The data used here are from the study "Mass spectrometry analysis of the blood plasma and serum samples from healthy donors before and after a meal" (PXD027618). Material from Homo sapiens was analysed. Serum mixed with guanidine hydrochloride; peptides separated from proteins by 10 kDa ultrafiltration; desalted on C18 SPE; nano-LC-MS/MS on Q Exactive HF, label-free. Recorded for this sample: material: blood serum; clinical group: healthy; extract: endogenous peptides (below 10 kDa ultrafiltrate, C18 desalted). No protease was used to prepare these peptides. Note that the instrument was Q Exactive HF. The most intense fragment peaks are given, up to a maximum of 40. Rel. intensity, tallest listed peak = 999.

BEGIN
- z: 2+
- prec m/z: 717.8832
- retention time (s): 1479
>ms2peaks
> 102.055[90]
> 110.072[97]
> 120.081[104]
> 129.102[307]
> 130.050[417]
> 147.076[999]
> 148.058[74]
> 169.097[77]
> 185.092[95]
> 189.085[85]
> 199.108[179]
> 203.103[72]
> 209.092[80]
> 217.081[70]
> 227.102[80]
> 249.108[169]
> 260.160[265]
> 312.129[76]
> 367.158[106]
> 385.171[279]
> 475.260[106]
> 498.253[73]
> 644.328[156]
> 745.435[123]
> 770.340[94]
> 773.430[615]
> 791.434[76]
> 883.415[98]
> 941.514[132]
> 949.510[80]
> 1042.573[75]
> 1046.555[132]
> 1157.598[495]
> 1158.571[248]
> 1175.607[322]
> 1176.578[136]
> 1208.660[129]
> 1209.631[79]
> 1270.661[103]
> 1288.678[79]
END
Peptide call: EPPPRTLPATDLQ, 0.90
Chemical formula: C63H103N17O21 | Monoisotopic mass: 1433.7514 Da | Precursor error: +0.3 ppm | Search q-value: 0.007 | Source protein: N-acetylmuramoyl-L-alanine amidase (PGLYRP2, Q96PD5) | Residues: 564-576 | Measured neutral mass: 1433.752 Da | Order not shown by the fragments: E1-P2, P3-L7, P8-D11
Identified fragments: 147.076 = y1, 260.160 = y2, 644.328 = y6, 1208.660 = y11, 227.102 = b2, 791.434 = b7, 1175.607 = b11, 1288.678 = b12, 130.050 = y1-NH3, 209.092 = b2-H2O, 773.430 = b7-H2O, 941.514 = b9-H2O, 1042.573 = b10-H2O, 1157.598 = b11-H2O, 1158.571 = b11-NH3, 1270.661 = b12-H2O, 102.055 = a1, 199.108 = a2, 169.097 = internal-PA, 189.085 = internal-TD-CO, 217.081 = internal-TD, 385.171 = internal-PATD, 498.253 = internal-PATDL